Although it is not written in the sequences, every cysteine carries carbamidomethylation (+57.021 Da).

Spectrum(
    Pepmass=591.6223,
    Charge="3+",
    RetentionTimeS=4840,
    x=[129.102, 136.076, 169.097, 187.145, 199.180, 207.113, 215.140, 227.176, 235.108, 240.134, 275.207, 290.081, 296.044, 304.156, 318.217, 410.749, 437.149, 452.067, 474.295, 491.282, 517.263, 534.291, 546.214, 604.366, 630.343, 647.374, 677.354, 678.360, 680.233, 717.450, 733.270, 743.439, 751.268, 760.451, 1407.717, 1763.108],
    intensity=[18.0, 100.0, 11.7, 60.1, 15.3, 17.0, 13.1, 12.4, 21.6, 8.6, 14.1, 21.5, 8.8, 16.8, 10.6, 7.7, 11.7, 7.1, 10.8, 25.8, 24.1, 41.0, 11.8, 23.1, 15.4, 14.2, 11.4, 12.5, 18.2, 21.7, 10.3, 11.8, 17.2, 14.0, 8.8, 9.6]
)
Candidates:
1. CEFQDAYVLLSEK[Carbamyl]K 0.90
Modifications: carbamylation on K13 | Formula: C78H121N19O26S | Calculated mass: 1771.8451 Da | Precursor error: -0.0 ppm | Explained intensity: 58% | Bonds covered: 8 of 13 | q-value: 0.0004 | Protein's organism: Homo sapiens | Observed mass: 1771.845 Da | Residues the ladder does not order: C1-E2, Q4-D5, Y7-V8, S11-E12, K13-K14
Fragment ions: 129.102 (y1-H2O) | 136.076 (immonium Y) | 199.180 (int(LL-CO)) | 207.113 (int(AY-CO)) | 227.176 (int(LL)) | 235.108 (int(AY)) | 290.081 (b2) | 318.217 (y2) | 437.149 (b3) | 517.263 (y4-NH3) | 534.291 (y4) | 630.343 (y5-NH3) | 647.374 (y5) | 680.233 (b5) | 733.270 (b6-H2O) | 743.439 (y6-NH3) | 751.268 (b6) | 760.451 (y6)

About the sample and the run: Source species: Homo sapiens. The sample: strain: SGBS; material: differentiating adipocytes (cells); treatment: adipogenic differentiation; extract: acetyl-lysine immunoaffinity enriched peptides. The sample was digested using trypsin. Note that the instrument was Q Exactive HF.